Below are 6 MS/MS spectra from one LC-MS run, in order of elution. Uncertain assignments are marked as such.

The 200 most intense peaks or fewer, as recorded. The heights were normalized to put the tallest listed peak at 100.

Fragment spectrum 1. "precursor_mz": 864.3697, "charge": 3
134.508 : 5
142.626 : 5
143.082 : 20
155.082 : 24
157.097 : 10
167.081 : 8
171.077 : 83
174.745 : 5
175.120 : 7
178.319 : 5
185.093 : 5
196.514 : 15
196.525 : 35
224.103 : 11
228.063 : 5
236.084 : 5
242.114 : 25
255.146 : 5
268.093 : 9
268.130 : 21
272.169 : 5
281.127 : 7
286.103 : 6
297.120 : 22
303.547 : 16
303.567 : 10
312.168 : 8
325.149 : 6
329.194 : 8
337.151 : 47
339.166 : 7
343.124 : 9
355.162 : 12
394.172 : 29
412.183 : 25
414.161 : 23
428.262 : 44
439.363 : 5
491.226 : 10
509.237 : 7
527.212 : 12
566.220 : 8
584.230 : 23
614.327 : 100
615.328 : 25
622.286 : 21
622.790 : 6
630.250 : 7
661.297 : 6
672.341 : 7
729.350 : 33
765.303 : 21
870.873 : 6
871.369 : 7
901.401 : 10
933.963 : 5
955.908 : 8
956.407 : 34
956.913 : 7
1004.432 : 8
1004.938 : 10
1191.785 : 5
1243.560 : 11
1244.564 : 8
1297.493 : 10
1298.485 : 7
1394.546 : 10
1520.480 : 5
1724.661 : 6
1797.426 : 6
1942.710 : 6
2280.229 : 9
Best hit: GDP[Oxidation]GPSGPP[Oxidation]GPP[Oxidation]GDDGERGDDGEVGPR
P(correct): 0.70
Alternatives: none found
Peak assignments: 175.120 [y(1)] | 224.103 [internal-GPS-H2O] | 242.114 [internal-GPS] | 255.146 [y(2)-NH3] | 268.093 [b(3)-H2O] | 268.130 [internal-P[Oxidation]GP] | 272.169 [y(2)] | 286.103 [b(3)] | 312.168 [y(3)-NH3] | 325.149 [internal-GPP[Oxidation]G] | 329.194 [y(3)] | 339.166 [internal-PSGP] | 343.124 [b(4)] | 355.162 [internal-P[Oxidation]GPS] | 412.183 [internal-P[Oxidation]GPSG] | 428.262 [y(4)] | 509.237 [internal-P[Oxidation]GPSGP] | 527.212 [b(6)] | 566.220 [b(7)-H2O] | 584.230 [b(7)] | 614.327 [y(6)] | 615.328 [y(6) isotope] | 622.286 [y(12)^2] | 622.790 [y(12)^2 isotope] | 729.350 [y(7)] | 870.873 [y(17)^2] | 871.369 [y(17)^2 isotope] | 901.401 [y(9)] | 955.908 [y(19)^2] | 1004.432 [y(20)^2] | 1004.938 [y(20)^2 isotope] | 1243.560 [y(12)] | 1244.564 [y(12) isotope]

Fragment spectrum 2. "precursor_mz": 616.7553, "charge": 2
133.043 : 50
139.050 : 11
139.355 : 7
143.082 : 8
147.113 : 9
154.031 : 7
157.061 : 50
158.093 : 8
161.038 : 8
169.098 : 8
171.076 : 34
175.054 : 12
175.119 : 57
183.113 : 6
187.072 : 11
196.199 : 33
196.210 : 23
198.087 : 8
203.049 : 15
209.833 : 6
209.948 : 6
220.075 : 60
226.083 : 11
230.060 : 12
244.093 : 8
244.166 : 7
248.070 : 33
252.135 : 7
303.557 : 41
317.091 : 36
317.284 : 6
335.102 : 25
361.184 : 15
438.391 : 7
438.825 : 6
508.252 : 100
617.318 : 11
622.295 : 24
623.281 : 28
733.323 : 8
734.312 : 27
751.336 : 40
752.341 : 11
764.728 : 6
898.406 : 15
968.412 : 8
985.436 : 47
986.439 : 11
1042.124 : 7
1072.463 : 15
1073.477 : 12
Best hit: C[Carbamidomethyl]SSFQN[Deamidated]FGER
P(correct): 0.85
Alternatives: C[Carbamidomethyl]SSFQ[Deamidated]NFGER (confidence 0.10)
Too few site-determining ions to place the modification firmly.
Modifications: carbamidomethylation on C1 and deamidation on N6
Formula: C51H73N15O19S
Calculated monoisotopic mass: 1231.4928 Da
Backbone bonds with an ion: 8 of 9
Peak assignments, assuming the first: 133.043 [a(1)] | 158.093 [y(1)-NH3] | 175.119 [y(1)] | 187.072 [internal-GE] | 220.075 [a(2)] | 230.060 [b(2)-H2O] | 244.093 [internal-QN[Deamidated]] | 248.070 [b(2)] | 317.091 [b(3)-H2O] | 335.102 [b(3)] | 361.184 [y(3)] | 508.252 [y(4)] | 623.281 [y(5)] | 733.323 [y(6)-H2O] | 734.312 [y(6)-NH3] | 751.336 [y(6)] | 752.341 [y(6) isotope] | 898.406 [y(7)] | 968.412 [y(8)-NH3] | 985.436 [y(8)] | 986.439 [y(8) isotope] | 1072.463 [y(9)]

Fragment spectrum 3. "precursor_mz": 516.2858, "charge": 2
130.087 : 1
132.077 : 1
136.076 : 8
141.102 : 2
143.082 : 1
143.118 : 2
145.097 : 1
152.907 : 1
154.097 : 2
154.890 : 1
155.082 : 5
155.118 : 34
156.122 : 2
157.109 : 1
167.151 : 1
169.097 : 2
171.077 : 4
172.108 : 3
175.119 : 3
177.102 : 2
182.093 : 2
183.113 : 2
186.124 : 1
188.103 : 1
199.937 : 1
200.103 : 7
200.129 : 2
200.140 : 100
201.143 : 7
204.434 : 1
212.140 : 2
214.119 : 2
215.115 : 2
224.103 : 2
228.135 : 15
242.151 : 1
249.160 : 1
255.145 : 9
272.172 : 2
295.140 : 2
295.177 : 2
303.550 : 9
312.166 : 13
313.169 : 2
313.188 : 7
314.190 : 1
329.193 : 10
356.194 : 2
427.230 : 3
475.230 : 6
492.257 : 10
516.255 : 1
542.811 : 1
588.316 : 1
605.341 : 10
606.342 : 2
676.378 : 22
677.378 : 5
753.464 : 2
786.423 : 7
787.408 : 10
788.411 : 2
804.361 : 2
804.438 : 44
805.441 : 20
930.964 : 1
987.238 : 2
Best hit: [Carbamidomethyl]-GIQALYGPR
P(correct): 0.65
Alternatives: none found
Peak assignments: 136.076 [imm. Y] | 155.082 [internal-GP] | 157.109 [y(1)-H2O] | 172.108 [internal-QA-CO] | 175.119 [y(1)] | 200.103 [internal-QA] | 200.140 [a(2)] | 201.143 [a(2) isotope] | 228.135 [b(2)] | 242.151 [internal-IQ] | 255.145 [y(2)-NH3] | 272.172 [y(2)] | 312.166 [y(3)-NH3] | 313.169 [y(3)-NH3 isotope] | 313.188 [internal-IQA] | 314.190 [internal-IQA isotope] | 329.193 [y(3)] | 356.194 [b(3)] | 427.230 [b(4)] | 475.230 [y(4)-NH3] | 492.257 [y(4)] | 588.316 [y(5)-NH3] | 605.341 [y(5)] | 606.342 [y(5) isotope] | 676.378 [y(6)] | 677.378 [y(6) isotope] | 787.408 [y(7)-NH3] | 788.411 [y(7)-NH3 isotope] | 804.438 [y(7)] | 805.441 [y(7) isotope]

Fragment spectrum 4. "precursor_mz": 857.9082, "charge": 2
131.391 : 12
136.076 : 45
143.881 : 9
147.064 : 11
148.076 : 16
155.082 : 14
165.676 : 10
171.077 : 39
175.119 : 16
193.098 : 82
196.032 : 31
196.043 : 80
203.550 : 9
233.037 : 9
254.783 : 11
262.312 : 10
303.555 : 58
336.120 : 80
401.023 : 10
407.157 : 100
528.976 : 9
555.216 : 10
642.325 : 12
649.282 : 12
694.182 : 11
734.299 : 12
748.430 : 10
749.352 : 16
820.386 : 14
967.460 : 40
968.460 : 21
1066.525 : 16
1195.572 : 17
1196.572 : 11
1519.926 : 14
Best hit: [Carbamidomethyl]-YDALEVFAGSGTSGQR
P(correct): 0.70
Alternatives: YD[Carbamidomethyl]ALEVFAGSGTSGQR (confidence 0.05)
Too few site-determining ions to place the modification firmly.
Peak assignments, assuming the first: 136.076 [imm. Y] | 175.119 [y(1)] | 193.098 [a(1)] | 336.120 [b(2)] | 407.157 [b(3)] | 649.282 [b(5)] | 749.352 [y(8)] | 820.386 [y(9)] | 967.460 [y(10)] | 968.460 [y(10) isotope] | 1066.525 [y(11)] | 1195.572 [y(12)] | 1196.572 [y(12) isotope]

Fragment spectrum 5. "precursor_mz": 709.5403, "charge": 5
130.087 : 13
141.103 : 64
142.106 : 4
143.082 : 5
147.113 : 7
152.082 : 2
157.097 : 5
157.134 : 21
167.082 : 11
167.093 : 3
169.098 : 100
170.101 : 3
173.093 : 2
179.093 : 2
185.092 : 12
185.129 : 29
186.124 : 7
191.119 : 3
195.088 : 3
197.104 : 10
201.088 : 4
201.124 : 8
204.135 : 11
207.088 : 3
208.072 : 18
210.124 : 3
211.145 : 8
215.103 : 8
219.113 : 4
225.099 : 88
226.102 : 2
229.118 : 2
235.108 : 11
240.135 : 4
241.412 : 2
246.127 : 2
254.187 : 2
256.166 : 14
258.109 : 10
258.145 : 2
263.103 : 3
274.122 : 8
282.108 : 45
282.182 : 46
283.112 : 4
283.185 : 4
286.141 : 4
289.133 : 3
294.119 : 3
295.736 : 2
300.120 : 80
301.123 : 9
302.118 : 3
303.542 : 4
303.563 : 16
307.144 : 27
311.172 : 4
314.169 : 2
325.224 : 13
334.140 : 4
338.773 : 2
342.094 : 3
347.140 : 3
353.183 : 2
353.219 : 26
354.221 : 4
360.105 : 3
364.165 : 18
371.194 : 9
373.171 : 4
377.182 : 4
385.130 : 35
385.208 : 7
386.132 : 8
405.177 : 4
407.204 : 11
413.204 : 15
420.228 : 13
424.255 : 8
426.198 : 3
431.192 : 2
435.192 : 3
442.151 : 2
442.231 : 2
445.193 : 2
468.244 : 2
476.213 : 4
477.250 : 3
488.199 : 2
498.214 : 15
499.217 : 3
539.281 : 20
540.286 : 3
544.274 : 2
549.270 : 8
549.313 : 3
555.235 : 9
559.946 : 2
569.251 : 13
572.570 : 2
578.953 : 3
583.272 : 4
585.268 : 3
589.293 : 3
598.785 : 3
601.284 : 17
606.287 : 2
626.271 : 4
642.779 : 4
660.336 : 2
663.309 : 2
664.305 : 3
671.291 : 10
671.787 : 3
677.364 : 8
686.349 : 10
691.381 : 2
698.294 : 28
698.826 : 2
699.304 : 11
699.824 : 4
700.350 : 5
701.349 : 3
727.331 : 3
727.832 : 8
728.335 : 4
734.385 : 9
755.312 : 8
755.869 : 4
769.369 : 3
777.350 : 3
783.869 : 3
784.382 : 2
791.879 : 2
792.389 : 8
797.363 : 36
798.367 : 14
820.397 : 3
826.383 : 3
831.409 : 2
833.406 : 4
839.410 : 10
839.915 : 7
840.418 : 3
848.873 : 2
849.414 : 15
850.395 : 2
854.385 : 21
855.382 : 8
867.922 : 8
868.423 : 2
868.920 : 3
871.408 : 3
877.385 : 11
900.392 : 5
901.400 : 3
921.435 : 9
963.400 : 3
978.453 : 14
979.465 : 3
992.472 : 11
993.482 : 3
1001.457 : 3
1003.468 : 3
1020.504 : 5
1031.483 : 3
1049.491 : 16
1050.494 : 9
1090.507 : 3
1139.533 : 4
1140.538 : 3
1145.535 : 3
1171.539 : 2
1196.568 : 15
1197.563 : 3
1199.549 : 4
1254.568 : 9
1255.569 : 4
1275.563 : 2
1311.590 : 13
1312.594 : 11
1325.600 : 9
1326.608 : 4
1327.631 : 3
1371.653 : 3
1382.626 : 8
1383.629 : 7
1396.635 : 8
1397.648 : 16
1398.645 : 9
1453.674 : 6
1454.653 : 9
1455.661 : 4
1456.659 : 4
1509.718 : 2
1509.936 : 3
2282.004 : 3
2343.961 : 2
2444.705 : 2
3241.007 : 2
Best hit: not identified

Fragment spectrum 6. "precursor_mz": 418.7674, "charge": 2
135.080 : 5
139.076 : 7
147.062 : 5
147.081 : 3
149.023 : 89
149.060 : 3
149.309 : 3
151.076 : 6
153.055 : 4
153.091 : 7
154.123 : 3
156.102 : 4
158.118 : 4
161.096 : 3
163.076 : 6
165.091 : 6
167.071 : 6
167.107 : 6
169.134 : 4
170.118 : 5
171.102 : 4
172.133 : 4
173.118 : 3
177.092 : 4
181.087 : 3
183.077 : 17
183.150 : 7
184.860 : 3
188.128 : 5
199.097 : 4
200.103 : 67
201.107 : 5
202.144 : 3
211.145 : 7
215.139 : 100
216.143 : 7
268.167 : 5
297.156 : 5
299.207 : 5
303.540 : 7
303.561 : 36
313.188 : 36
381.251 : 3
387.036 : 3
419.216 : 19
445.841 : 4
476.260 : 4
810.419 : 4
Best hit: unassigned

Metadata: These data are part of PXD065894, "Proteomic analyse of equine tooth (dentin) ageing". This sample is of Equus caballus origin. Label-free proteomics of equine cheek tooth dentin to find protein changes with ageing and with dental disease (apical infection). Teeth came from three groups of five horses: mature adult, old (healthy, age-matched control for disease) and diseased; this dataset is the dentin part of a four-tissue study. Sample details: material: dentin. The protease used was trypsin. Spectra from Q Exactive HF.